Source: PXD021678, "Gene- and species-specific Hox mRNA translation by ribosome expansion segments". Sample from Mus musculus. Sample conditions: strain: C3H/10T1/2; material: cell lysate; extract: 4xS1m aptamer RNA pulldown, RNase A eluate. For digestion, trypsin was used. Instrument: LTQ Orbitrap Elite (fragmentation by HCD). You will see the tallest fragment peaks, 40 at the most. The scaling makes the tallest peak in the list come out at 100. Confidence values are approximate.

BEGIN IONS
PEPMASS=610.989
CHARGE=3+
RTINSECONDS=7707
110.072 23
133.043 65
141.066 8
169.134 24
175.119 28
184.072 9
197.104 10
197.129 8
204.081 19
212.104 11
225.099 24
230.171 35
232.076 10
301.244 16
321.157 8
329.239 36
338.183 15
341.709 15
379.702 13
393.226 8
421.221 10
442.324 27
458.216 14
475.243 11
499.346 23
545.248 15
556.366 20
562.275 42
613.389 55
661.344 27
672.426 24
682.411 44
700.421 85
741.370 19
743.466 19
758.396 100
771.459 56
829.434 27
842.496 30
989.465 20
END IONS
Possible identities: {"[+229.1629]-VLGGGSAAC[+57.0215]APVSHYR": 0.99}
Cleavages seen: 15 of 15
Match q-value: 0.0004
Protein match: Phosphorylated adapter RNA export protein (Phax, Q9JJT9)
Taxon: Mus musculus
Neutral mass: 1829.945 Da
Order not fixed by the main ion series: none
Ion assignments:
y(1) 175.119
y(2) 338.183
y(3) 475.243
y(4) 562.275
y(5) 661.344
y(6) 758.396
y(6)^2 379.702
y(7) 829.434
y(8) 989.465
b(1) 329.239
b(2) 442.324
b(3) 499.346
b(4) 556.366
b(5) 613.389
b(6) 700.421
b(7) 771.459
b(8) 842.496
y(2)-NH3 321.157
y(3)-NH3 458.216
y(4)-NH3 545.248
y(6)-NH3 741.370
b(6)-H2O 682.411
a(1) 301.244
a(6) 672.426
a(7) 743.466
internal PV-CO 169.134
internal SH-CO 197.104
internal PV 197.129
internal AC[+57.0215]-CO 204.081
internal SH 225.099
internal AC[+57.0215] 232.076
internal PVSH 421.221
imm H 110.072
imm C(cam) 133.043
tag ion 230.171